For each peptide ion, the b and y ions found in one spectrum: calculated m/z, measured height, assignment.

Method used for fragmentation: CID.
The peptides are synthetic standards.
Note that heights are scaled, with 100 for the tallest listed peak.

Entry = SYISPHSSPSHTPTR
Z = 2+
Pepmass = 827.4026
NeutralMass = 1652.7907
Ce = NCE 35
No.                   Mass                  relative abundance    label
1                     602.297               100                   y11 2+
2                     795.411               77                    y7
3                     1203.587              67                    y11
4                     969.475               66                    y9
5                     882.443               54                    y8
6                     553.771               42                    y10 2+
7                     645.813               42                    y12 2+
8                     702.355               28                    y13 2+
9                     1290.619              26                    y12
10                    373.219               21                    y3
11                    1281.586              20                    b12
12                    1106.534              19                    y10
13                    474.267               17                    y4
14                    685.330               15                    b6
15                    859.394               15                    b8
16                    1180.538              14                    b11
17                    772.362               12                    b7
18                    611.326               7                     y5
19                    364.187               5                     b3
20                    451.219               5                     b4
21                    698.358               5                     y6
22                    783.887               5                     y14 2+
23                    251.103               4                     b2
24                    430.201               3                     b8 2+
25                    485.241               3                     y9 2+
26                    1043.479              3                     b10
27                    1403.703              2                     y13
28                    1479.686              2                     b14
29                    276.167               1                     y2

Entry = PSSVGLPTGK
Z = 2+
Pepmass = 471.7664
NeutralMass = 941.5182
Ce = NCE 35
No.                   Mass                  relative abundance    label
1                     572.340               100                   y6
2                     758.441               95                    y8
3                     371.193               92                    b4
4                     402.235               59                    y4
5                     845.473               40                    y9
6                     185.092               23                    b2
7                     671.409               23                    y7
8                     541.298               21                    b6
9                     515.319               14                    y5
10                    272.124               8                     b3
11                    428.214               5                     b5
12                    204.134               2                     y2
13                    305.182               2                     y3
14                    739.398               2                     b8
15                    796.420               2                     b9
16                    638.351               1                     b7

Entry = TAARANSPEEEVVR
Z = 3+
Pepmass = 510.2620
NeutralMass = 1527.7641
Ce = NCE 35
No.                   Mass                  relative abundance    label
1                     678.847               100                   y12 2+
2                     429.222               80                    y7 2+
3                     672.342               38                    b7
4                     631.341               28                    y5
5                     502.298               21                    y4
6                     449.723               16                    b9 2+
7                     373.256               14                    y3
8                     472.738               12                    y8 2+
9                     857.436               12                    y7
10                    578.765               11                    b11 2+
11                    585.310               10                    b6
12                    173.092               9                     b2
13                    760.384               9                     y6
14                    274.187               8                     y2
15                    714.365               7                     y13 2+
16                    175.119               5                     y1
17                    336.675               5                     b7 2+
18                    385.201               5                     b8 2+
19                    628.299               4                     b12 2+
20                    643.328               4                     y11 2+
21                    898.438               4                     b9
22                    187.132               3                     y3 2+
23                    316.174               3                     y5 2+
24                    471.267               3                     b5
25                    400.230               2                     b4
26                    293.159               1                     b6 2+
27                    565.278               1                     y10 2+
28                    944.468               1                     y8

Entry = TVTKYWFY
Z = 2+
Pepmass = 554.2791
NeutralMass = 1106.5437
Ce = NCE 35
No.                   Mass                  relative abundance    label
1                     907.435               100                   y6
2                     926.477               38                    b7
3                     201.123               26                    b2
4                     182.081               15                    y1
5                     463.742               15                    b7 2+
6                     779.409               15                    b6
7                     329.150               13                    y2
8                     503.755               13                    y7 2+
9                     454.221               11                    y6 2+
10                    390.208               6                     b6 2+
11                    515.229               6                     y3
12                    430.266               4                     b4
13                    593.329               4                     b5
14                    678.292               4                     y4
15                    806.387               4                     y5